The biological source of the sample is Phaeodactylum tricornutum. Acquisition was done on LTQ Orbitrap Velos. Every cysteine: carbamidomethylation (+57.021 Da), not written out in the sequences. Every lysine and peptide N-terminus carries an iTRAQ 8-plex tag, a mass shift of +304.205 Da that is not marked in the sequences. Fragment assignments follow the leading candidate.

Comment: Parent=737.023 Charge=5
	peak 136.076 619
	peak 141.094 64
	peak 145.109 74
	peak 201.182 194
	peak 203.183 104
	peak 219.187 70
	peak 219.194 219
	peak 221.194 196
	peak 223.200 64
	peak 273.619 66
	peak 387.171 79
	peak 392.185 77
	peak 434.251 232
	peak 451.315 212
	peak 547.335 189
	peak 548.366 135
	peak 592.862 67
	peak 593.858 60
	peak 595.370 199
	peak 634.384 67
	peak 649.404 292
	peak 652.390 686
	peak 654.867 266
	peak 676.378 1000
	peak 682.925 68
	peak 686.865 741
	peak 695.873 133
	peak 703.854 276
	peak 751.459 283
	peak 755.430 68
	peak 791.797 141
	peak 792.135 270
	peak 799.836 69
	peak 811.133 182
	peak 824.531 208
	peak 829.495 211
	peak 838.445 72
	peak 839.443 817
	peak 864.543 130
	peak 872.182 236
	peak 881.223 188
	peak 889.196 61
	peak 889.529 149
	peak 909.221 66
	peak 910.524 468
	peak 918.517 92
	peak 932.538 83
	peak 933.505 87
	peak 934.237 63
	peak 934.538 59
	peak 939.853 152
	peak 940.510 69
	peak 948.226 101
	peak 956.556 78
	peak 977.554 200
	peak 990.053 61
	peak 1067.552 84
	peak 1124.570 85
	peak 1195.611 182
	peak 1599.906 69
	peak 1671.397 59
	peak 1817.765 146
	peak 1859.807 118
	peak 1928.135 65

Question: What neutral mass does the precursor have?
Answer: Neutral mass: 3680.079 Da; formula: (m/z − 1.00728) × 5.

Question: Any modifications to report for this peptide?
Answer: Yes. What should be reported: oxidation on M16.

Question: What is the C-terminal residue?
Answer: Lysine (K)

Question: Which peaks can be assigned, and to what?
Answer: y1 +K (451.32), y3 +GS (595.37), y4 +G (652.39), y5 +V (751.46), y6 +I (864.54), y15 3+ (791.80), y16 3+ +I (829.50), y18 3+ +GA (872.18), y19 3+ +D (910.52), y20 3+ +L (948.23), b1 +E (434.25), b2 +L (547.34), b3 +E (676.38), b4 +Y (839.44), b6 +LD (1067.55), b7 +G (1124.57), b8 +A (1195.61), b14 3+ (811.13), b18 3+ (939.85), b19 3+ +I (977.55), y4-H2O (634.38), internal-PM[+15.9949]AA (387.17), internal-YLD (392.19), imm Y (136.08), y15 3+ isotope (792.14)

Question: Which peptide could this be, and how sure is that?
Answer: ELEYLDGAISNGKKPM[+15.9949]AAIVGGSK (0.90); or ELEYLDGAISNGKKP[+15.9949]MAAIVGGSK (0.05)
Positional isomers that this scan does not fully resolve.

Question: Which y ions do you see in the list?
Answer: y1, y3, y4, y5, y6, y15, y16, y18, y19 and y20.

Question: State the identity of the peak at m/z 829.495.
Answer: The peak at m/z 829.495 comes from y16 3+, that is, the last 16 residues (ISNGKKPMAAIVGGSK), charge 3+.

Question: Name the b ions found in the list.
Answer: b1, b2, b3, b4, b6, b7, b8, b14, b18 and b19.